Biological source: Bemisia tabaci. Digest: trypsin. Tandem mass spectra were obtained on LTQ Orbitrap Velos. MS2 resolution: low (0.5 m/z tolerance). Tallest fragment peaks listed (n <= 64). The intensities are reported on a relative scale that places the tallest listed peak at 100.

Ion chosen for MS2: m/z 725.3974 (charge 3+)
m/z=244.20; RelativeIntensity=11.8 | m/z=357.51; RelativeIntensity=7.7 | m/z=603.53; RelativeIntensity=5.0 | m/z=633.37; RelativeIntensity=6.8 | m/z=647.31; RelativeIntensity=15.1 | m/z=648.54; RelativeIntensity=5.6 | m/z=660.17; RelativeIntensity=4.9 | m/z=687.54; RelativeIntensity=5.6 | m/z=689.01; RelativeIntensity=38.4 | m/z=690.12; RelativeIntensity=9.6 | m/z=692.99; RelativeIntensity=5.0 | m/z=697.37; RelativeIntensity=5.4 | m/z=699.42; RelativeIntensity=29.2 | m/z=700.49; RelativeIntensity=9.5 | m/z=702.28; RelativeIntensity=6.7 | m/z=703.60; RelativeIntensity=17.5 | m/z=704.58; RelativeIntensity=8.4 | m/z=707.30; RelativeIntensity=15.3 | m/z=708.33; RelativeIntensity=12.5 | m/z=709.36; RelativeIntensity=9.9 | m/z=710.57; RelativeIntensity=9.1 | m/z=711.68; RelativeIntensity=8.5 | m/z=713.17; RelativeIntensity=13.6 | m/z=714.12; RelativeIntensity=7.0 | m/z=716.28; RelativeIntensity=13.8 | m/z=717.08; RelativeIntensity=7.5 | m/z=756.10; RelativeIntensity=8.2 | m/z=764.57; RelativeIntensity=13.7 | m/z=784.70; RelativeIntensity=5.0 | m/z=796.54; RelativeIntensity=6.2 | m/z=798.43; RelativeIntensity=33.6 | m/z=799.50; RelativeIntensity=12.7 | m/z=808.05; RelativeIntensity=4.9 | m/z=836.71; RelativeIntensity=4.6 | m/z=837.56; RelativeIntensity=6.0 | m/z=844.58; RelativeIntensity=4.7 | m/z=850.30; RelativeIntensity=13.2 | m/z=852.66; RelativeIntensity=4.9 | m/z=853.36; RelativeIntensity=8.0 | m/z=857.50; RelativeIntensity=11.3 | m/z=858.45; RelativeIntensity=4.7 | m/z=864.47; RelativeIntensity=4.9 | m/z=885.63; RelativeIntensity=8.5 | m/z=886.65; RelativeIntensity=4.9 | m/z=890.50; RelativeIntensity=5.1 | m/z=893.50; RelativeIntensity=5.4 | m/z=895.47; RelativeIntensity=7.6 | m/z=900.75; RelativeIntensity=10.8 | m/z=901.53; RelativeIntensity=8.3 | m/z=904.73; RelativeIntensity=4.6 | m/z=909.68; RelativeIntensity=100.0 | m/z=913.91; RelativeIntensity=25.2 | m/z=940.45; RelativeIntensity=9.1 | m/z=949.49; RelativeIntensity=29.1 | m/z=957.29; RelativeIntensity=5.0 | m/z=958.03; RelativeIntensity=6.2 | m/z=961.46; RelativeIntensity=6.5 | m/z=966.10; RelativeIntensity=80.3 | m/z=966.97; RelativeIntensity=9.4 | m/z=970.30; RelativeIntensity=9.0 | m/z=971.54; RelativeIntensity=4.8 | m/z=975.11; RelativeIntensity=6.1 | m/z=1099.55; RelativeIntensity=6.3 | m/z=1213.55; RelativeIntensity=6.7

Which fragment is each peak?
y2 +PK 244.20
y6 699.42
y7 +V 798.43
y8 +Y 961.46
y13^2 764.57
b5 647.31
b7 +PL 857.50
b9 +LE 1099.55
b10 +N 1213.55
b11^2 +Y 689.01
b14^2 +VDN 853.36
b15^2 +I 909.68
b16^2 +L 966.10
y6 iso1 700.49
y7 iso1 799.50
b7 iso1 858.45

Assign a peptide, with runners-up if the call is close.
ILEQYPLLENYVDNILPK
Confidence: high
Other possibilities: none

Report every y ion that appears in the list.
y2, y6, y7, y8 and y13.

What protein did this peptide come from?
PUA domain-containing protein (BEMITA_LOCUS11857, A0A9P0F8B8), residues 32 to 49.

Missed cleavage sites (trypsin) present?
Zero missed sites.

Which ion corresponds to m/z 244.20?
Peak at m/z 244.20, assigned y2: the last 2 residues (PK), charge 1+.